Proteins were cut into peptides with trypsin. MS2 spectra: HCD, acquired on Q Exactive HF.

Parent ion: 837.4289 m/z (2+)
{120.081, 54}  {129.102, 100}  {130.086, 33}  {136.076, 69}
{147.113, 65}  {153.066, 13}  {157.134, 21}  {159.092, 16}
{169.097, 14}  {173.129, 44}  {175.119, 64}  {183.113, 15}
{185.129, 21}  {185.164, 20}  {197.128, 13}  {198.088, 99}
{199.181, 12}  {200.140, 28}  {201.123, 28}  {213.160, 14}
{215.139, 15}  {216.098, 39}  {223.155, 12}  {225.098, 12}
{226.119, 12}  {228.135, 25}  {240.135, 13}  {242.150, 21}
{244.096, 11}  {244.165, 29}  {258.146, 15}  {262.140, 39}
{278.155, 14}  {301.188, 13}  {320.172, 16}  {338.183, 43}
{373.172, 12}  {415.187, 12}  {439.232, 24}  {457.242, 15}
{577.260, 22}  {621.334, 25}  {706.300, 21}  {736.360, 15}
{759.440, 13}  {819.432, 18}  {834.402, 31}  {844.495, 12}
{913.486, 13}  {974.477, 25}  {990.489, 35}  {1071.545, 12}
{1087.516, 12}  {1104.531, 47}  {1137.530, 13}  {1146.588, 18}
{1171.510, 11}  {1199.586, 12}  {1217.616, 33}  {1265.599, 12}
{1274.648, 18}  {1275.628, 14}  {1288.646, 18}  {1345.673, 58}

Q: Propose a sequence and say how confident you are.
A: GSALGALNGVKEWEDK [0.99]

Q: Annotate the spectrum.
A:
ion	m/z
y1-H2O+	129.10
b3-H2O+	198.09
y1+	147.11
y12+	1345.67
y9+	1104.53
b3+	216.10
y2+	262.14
y8+	990.49
y10+	1217.62
y1-NH3+	130.09
y6+	834.40
b6-H2O+	439.23
y4+	577.26
y5+	706.30
internal ALG	242.15
y11+	1288.65
W immonium	159.09
b6+	457.24
y9-NH3+	1087.52
y3-H2O+	373.17

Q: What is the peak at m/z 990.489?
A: m/z 990.489 is due to y8+, that is, the last 8 residues (GVKEWEDK), charge 1+.

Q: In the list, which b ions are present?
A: b3 and b6.

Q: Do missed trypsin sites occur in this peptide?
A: The enzyme failed to cut after K11, giving a count of 1.